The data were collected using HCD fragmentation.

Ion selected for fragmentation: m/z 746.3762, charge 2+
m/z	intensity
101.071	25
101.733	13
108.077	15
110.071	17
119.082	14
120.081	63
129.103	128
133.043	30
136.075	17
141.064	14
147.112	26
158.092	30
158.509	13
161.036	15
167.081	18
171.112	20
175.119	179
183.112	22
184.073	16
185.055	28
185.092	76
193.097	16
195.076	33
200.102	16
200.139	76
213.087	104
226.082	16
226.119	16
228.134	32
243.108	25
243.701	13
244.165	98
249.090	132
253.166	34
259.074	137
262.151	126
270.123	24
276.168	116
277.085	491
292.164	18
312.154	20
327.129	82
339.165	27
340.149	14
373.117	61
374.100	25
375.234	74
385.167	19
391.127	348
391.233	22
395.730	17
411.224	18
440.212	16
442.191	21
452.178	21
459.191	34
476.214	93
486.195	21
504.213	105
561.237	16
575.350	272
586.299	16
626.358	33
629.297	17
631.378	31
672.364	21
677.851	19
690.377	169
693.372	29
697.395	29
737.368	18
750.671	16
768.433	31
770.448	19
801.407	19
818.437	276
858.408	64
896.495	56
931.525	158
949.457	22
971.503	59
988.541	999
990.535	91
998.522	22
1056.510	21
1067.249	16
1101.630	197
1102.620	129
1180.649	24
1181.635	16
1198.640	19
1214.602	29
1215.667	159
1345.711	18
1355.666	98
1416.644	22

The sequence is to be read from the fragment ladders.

The 2+ precursor ion, m/z 746.3762, has neutral mass 1490.738 Da.

y series, C-terminal end first, starting from the mass of water plus a proton (19.018):
y1 175.119: +156.101 = R
y2 262.151: +87.032 = S
y3 375.234: +113.083 = L/I
y5 575.350: +200.116 = a gap, perhaps L/I + S, or T + V
y6 690.377: +115.027 = D
y7 818.437: +128.060 = Q
y8 931.525: +113.088 = L/I
y9 988.541: +57.016 = G
y10 1101.630: +113.089 = L/I
y11 1215.667: +114.037 = N
Step from the final y ion to the whole peptide (MH+): 276.08 = a gap, perhaps E + M(+15.99)

b series from the N-terminal end, starting value H+ (1.007):
b2 277.085: +276.078 = a gap, perhaps E + M(+15.99)
b3 391.127: +114.042 = N
b4 504.213: +113.086 = L/I
b5 561.237: +57.024 = G

From these steps alone: [276.078]NLGLQD[200.116]LSR. L stands for leucine or isoleucine, which have the same mass.

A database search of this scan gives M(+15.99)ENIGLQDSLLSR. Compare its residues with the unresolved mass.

276.078 Da is M(+15.99)E, whose residues add up to 276.078.
200.116 Da is SL, whose residues add up to 200.116.
The peptide's calculated mass is 1490.740 Da.

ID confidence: 99%
Peak identities:
| m/z | ion |
|---|---|
| 988.54 | y9 |
| 277.09 | b2 |
| 391.13 | b3 |
| 818.44 | y7 |
| 575.35 | y5 |
| 1101.63 | y10 |
| 175.12 | y1 |
| 690.38 | y6 |
| 1215.67 | y11 |
| 931.53 | y8 |
| 259.07 | b2-H2O |
| 249.09 | a2 |
| 262.15 | y2 |
| 504.21 | b4 |
| 213.09 | b2-CH4SO |
| 476.21 | a4 |
| 327.13 | b3-CH4SO |
| 200.14 | NI-CO internal |
| 375.23 | y3 |
| 373.12 | b3-H2O |
| 228.13 | NI internal |
| 158.09 | y1-NH3 |
| 374.10 | b3-NH3 |
| 101.07 | imm. Q |
| 672.36 | y6-H2O |
| 171.11 | IG internal |
| 1198.64 | y11-NH3 |
| 801.41 | y7-NH3 |
| 737.37 | precursor-H2O++ |
| 440.21 | b4-CH4SO |
| 561.24 | b5 |